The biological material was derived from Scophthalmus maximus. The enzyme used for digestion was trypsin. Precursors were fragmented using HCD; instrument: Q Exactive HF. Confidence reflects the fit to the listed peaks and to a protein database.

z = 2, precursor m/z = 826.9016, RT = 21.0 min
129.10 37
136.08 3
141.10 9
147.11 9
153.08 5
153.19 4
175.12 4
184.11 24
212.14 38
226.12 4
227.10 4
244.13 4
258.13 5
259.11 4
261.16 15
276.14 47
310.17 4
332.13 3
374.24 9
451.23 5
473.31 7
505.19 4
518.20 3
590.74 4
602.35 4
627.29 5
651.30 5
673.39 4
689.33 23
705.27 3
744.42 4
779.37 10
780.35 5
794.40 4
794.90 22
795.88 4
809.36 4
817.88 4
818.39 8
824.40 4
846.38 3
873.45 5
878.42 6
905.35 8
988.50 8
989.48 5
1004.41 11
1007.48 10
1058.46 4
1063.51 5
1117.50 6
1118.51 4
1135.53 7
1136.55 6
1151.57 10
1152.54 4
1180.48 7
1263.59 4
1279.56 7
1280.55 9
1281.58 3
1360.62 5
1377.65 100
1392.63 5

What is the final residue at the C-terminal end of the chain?
Lysine (K).

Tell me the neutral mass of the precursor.
That works out to 1651.789 Da: (m/z − 1.00728) × 2.

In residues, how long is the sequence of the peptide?
The peptide is 14 residues long.

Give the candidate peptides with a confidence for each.
M[+15.9949]KPEYDEAAEVLNK
Confidence in the match: fairly confident, 90%

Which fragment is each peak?
129.10 [y(1)-H2O+], 136.08 [imm Y], 147.11 [y(1)+], 212.14 [b(2)-CH4SO+], 227.10 [internal-PE], 244.13 [y(2)-NH3+], 258.13 [b(2)-H2O+], 259.11 [b(2)-NH3+], 261.16 [y(2)+], 276.14 [b(2)+], 374.24 [y(3)+], 473.31 [y(4)+], 505.19 [internal-PEYD], 590.74 [b(10)++], 602.35 [y(5)+], 673.39 [y(6)+], 689.33 [y(12)++], 744.42 [y(7)+], 794.90 [precursor-CH4SO++], 817.88 [precursor-H2O++], 818.39 [precursor-NH3++], 873.45 [y(8)+], 988.50 [y(9)+], 1151.57 [y(10)+], 1180.48 [b(10)+], 1263.59 [y(11)-NH3+], 1279.56 [b(11)+], 1360.62 [y(12)-NH3+], 1377.65 [y(12)+], 1392.63 [b(12)+]

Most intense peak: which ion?
You are looking at y(12)+ at m/z 1377.65, which corresponds to the last 12 residues (PEYDEAAEVLNK), charge 1+.

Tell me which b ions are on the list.
b2, b10, b11 and b12.

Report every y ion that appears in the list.
y1, y2, y3, y4, y5, y6, y7, y8, y9, y10 and y12.